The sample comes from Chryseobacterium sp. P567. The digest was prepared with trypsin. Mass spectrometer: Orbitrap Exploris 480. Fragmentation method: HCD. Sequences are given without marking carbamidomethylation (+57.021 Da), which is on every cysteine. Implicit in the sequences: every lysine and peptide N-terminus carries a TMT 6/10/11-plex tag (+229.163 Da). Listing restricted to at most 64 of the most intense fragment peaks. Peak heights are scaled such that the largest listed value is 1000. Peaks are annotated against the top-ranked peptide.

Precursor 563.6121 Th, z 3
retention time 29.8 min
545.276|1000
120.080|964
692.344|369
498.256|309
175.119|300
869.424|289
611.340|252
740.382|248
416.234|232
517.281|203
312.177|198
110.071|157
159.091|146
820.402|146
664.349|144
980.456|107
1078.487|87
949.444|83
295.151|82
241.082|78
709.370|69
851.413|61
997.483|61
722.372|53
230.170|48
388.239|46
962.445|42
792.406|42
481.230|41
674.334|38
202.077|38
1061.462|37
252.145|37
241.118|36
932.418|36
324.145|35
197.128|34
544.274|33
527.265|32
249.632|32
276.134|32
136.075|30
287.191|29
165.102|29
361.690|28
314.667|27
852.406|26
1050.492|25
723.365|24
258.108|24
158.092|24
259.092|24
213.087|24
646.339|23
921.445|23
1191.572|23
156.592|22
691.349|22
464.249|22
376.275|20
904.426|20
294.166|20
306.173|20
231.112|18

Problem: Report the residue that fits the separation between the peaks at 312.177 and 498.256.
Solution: The two peaks differ by 186.079; this matches tryptophan (W), residue mass 186.079.

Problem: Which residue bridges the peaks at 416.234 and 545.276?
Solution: The gap amounts to 129.042; the matching residue is glutamate (E) at residue mass 129.043.

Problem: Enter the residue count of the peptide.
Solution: It has 11 residues.

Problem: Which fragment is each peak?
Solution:
- y1 +R, 175.119
- y2 +H, 312.177
- y2 2+, 156.592
- y3 +W, 498.256
- y3 2+, 249.632
- y4 +L, 611.340
- y4 2+, 306.173
- y5 +E, 740.382
- y6 +E, 869.424
- y7 +Q, 997.483
- b1 +G, 287.191
- b2 +E, 416.234
- b3 +E, 545.276
- b4 +F, 692.344
- b5 +Q, 820.402
- b6 +E, 949.444
- b7 +E, 1078.487
- b8 +L, 1191.572
- y1-NH3, 158.092
- y2-H2O, 294.166
- y2-NH3, 295.151
- y3-NH3, 481.230
- y3-NH3 2+, 241.118
- y5-H2O, 722.372
- y5-H2O 2+, 361.690
- y6-H2O, 851.413
- y6-NH3, 852.406
- y7-NH3, 980.456
- b3-H2O, 527.265
- b4-H2O, 674.334
- b6-NH3, 932.418
- b7-NH3, 1061.462
- a2, 388.239
- a3, 517.281
- a4, 664.349
- a5, 792.406
- a6, 921.445
- a7, 1050.492
- internal EE-H2O, 241.082
- internal QE, 258.108
- internal EE, 259.092
- internal FQ, 276.134
- internal WH, 324.145
- immonium H, 110.071
- immonium F, 120.080
- immonium W, 159.091
- tag ion, 230.170

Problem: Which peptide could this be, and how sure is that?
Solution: GEEFQEELWHR (prob. 99%)

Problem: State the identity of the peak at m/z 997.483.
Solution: At m/z 997.483: y7, corresponding to the last 7 residues (QEELWHR), charge 1+.

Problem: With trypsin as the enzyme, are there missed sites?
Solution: There are none.

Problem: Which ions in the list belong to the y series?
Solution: y1, y2, y3, y4, y5, y6 and y7.